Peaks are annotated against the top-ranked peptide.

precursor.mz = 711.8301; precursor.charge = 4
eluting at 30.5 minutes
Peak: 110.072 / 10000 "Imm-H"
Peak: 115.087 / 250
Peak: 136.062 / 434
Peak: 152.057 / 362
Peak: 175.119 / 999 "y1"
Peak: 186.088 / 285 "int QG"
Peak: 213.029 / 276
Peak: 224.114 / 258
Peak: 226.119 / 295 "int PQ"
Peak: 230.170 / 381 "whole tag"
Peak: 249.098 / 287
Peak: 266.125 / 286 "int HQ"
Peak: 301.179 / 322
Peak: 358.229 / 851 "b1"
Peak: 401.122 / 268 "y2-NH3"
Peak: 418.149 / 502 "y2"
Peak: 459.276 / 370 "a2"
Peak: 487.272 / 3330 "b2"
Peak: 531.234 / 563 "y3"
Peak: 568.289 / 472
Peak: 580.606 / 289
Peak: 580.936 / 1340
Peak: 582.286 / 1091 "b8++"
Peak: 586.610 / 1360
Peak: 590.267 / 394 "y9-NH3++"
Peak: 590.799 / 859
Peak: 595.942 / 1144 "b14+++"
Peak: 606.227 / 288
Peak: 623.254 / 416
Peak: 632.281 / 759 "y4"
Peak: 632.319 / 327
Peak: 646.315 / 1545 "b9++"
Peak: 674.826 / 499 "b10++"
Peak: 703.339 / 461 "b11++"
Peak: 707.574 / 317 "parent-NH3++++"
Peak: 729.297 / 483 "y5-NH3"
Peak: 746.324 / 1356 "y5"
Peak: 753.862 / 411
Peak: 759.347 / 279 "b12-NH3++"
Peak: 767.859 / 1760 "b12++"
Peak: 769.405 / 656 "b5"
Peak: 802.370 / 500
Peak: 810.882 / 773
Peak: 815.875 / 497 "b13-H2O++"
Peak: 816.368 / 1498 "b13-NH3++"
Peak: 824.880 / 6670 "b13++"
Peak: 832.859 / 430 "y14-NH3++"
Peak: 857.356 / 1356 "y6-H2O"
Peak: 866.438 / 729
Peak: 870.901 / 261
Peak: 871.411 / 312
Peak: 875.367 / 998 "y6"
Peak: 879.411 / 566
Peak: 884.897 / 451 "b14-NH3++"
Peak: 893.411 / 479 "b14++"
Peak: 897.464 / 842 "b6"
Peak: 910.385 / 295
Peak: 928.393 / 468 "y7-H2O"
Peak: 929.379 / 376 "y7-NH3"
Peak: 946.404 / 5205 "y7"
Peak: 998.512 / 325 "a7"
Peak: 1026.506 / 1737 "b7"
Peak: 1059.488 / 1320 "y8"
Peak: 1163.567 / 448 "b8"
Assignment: (+229.16)-QEPQGQEHQGGENHLAENTLY(+79.97)R
Estimated probability: 0.99
Also possible: none close
Formula: C113[13C]4H180N36[15N]O44P
Calculated mass: 2843.2827 Da
Share of listed intensity explained: 82%
Source protein: Angiomotin-like protein 2 (AMOTL2, Q9Y2J4)
Measured neutral mass: 2843.291 Da

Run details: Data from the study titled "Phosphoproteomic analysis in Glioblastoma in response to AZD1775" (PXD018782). Derived from Homo sapiens. The sample: strain: patient-derived xenograft line GBM22; material: glioblastoma xenograft tumour tissue; health: glioblastoma; method: TMT6plex labelling. Cleaved with trypsin. Fragmentation: HCD.